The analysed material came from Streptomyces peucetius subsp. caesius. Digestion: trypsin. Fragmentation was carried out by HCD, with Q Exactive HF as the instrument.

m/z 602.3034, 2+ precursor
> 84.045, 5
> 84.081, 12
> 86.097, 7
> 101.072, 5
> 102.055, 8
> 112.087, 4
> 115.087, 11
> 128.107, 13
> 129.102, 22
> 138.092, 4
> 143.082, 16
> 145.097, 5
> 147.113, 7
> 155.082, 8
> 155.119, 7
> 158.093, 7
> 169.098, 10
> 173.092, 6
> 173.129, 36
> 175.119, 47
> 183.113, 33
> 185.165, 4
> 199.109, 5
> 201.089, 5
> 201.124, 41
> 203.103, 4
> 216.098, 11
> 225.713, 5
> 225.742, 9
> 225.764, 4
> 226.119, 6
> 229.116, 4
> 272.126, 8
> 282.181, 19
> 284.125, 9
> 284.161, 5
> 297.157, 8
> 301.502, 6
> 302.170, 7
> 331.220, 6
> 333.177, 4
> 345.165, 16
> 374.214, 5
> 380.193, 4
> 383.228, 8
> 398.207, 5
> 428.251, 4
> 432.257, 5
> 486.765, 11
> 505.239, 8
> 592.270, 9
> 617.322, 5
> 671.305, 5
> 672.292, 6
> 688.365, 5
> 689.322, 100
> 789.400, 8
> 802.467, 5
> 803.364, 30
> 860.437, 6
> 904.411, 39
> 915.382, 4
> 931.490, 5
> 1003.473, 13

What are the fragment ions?
y1 +R: 175.119
y5: 505.239
y6 +S: 592.270
y7 +P: 689.322
y7++: 345.165
y8 +N: 803.364
y9 +T: 904.411
y10 +V: 1003.473
b2 +VT: 201.124
y1-NH3: 158.093
y7-H2O: 671.305
y7-NH3: 672.292
b2-H2O: 183.113
b3-H2O: 282.181
b4-H2O: 383.228
a2: 173.129
internal TN: 216.098
internal TVT-H2O: 284.161
internal TVT: 302.170
imm R-NH3: 112.087

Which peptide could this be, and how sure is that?
VTVTNPSGGTDR (prob. 0.99)

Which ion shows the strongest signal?
m/z 689.322 = y7; the last 7 residues (PSGGTDR), charge 1+.